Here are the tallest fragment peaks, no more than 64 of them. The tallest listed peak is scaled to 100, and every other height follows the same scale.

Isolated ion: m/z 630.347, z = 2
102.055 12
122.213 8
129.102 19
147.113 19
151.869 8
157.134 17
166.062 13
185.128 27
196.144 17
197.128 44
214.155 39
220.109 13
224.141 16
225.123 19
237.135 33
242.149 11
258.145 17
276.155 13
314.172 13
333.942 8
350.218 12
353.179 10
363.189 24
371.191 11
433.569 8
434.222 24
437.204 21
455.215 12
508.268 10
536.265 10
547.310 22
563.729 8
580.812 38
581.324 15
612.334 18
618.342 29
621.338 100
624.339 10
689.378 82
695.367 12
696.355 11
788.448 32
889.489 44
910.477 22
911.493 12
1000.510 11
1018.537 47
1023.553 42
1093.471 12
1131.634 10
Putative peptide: QLETVAALASEK 99%
Modifications: none | Share of listed intensity explained: 63% | Protein: Gfo/Idh/MocA family oxidoreductase (CPZ25_003005, A0A4P9C6W1) | Observed mass: 1258.679 Da
Peak annotations: E immonium 102.055; y1-H2O 129.102; y1 147.113; int. AL-CO 157.134; int. AL 185.128; a2 214.155; b2-H2O 224.141; b2-NH3 225.123; b2 242.149; y2-H2O 258.145; y2 276.155; b3-H2O 353.179; y3 363.189; b3 371.191; y4 434.222; b4-NH3 455.215; y5 547.310; y6 618.342; precursor-H2O^2+ 621.338; b6-H2O 624.339; y7 689.378; b7-H2O 695.367; b7-NH3 696.355; y8 788.448; y9 889.489; y10 1018.537; y11 1131.634

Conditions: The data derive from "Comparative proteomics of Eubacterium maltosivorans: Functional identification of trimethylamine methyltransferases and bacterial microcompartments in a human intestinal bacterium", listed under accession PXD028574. In terms of species, the sample is from Eubacterium maltosivorans. Sample details: material: cells; medium: basal medium with 2.5 g/L peptone and 2.5 g/L yeast extract; time: late exponential phase. Digested with trypsin. Spectra were recorded on Orbitrap Exploris 480 using HCD fragmentation.